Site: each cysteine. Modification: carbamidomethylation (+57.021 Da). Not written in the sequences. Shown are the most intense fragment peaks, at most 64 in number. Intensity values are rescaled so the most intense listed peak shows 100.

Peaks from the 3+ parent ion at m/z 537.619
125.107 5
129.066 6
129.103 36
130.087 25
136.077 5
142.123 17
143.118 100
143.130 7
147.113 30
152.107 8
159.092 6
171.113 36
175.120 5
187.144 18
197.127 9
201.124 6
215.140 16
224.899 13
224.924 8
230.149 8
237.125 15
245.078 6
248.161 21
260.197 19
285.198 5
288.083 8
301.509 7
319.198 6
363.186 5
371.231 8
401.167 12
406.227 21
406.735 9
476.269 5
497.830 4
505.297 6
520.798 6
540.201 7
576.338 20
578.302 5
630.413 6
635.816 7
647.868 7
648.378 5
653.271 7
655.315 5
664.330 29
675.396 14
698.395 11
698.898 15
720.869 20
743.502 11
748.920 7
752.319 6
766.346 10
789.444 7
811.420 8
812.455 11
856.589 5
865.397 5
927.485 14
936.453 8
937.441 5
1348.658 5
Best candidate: AVLGDDLDHVAVSATK
Posterior probability: 99%
Not ruled out: none in contention
Modified residues: none | Elemental formula: C69H115N19O25 | Theoretical neutral mass: 1609.8312 Da | Backbone bonds with an ion: 14 of 15 | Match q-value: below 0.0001 | Order not fixed by the main ion series: A1-V2
Labelled peaks:
125.107 5 none
129.066 6 none
129.103 36 y1-H2O
130.087 25 y1-NH3
136.077 5 none
142.123 17 none
143.118 100 a2
143.130 7 none
147.113 30 y1
152.107 8 none
159.092 6 none
171.113 36 b2
175.120 5 none
187.144 18 none
197.127 9 none
201.124 6 none
215.140 16 none
224.899 13 none
224.924 8 none
230.149 8 y2-H2O
237.125 15 none
245.078 6 none
248.161 21 y2
260.197 19 none
285.198 5 none
288.083 8 internal GDD
301.509 7 none
319.198 6 y3
363.186 5 none
371.231 8 none
401.167 12 internal LGDD
406.227 21 y4
406.735 9 y8 2+
476.269 5 none
497.830 4 none
505.297 6 y5
520.798 6 y10 2+
540.201 7 none
576.338 20 y6
578.302 5 y11 2+
630.413 6 none
635.816 7 y12 2+
647.868 7 none
648.378 5 none
653.271 7 none
655.315 5 y13-H2O 2+
664.330 29 y13 2+
675.396 14 y7
698.395 11 none
698.898 15 none
720.869 20 y14 2+
743.502 11 none
748.920 7 none
752.319 6 none
766.346 10 none
789.444 7 none
811.420 8 none
812.455 11 y8
856.589 5 none
865.397 5 none
927.485 14 y9
936.453 8 b9
937.441 5 none
1348.658 5 none

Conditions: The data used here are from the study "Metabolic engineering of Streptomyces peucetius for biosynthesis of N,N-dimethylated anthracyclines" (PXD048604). The analysed material came from Streptomyces peucetius subsp. caesius. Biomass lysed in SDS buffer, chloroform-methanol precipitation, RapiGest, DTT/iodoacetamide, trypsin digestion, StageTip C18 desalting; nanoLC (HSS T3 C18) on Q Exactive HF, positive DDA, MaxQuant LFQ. The proteins underwent trypsin digestion. The peptide ions were fragmented by HCD; the mass spectrometer was Q Exactive HF.